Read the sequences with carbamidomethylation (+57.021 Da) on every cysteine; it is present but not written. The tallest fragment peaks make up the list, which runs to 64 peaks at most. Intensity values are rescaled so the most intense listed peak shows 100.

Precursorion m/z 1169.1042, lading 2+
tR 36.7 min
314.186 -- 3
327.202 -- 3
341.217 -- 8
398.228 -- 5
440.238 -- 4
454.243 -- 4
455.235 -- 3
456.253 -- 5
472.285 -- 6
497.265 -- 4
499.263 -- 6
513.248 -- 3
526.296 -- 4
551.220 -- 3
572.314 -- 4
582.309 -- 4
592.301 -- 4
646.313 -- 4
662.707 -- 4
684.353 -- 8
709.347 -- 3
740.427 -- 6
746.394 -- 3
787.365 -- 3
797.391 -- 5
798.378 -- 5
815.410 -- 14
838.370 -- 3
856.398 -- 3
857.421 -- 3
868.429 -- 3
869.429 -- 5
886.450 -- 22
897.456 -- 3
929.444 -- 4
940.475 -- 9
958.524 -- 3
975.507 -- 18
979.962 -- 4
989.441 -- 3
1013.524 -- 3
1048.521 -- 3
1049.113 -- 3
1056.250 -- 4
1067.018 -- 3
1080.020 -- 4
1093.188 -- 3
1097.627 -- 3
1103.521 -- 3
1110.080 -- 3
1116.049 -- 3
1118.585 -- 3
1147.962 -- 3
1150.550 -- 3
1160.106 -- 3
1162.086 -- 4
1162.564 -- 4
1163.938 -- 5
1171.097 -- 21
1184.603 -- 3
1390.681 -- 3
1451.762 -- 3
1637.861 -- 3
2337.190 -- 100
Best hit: AAVAWTTNAPLSIEEVEVDPPK [0.90]
PTMs: none | Molecular formula: C105H165N25O35 | Theoretical neutral mass: 2336.1900 Da | Explained intensity: 49% | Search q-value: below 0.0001 | From protein: Alcohol dehydrogenase 6B (class V) (Adh6b, A0A1D5RMB0) | Species: Mus musculus | Observed mass: 2336.194 Da
Explained peaks: 2337.190 -> p; 886.450 -> b9; 815.410 -> b8; 684.353 -> y6; 341.217 -> y3; 499.263 -> b5; 797.391 -> b8-H2O; 798.378 -> b8-NH3; 869.429 -> b9-NH3; 456.253 -> y4; 582.309 -> b6-H2O; 868.429 -> b9-H2O; 1451.762 -> y13; 1160.106 -> p-H2O^2; 1048.521 -> y19^2

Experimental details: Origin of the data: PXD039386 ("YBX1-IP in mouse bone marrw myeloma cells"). Origin (species): Mus musculus. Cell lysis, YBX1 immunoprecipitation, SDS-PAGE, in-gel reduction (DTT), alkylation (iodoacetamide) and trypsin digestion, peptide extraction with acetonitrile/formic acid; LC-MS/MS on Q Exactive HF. Sample details: material: bone marrow myeloma cells; treatment: immunoprecipitation with anti-YBX1 antibody; extract: YBX1 immunoprecipitate, in-gel trypsin digest. Digestion enzyme: trypsin. How were the spectra acquired? On Q Exactive HF, using CID.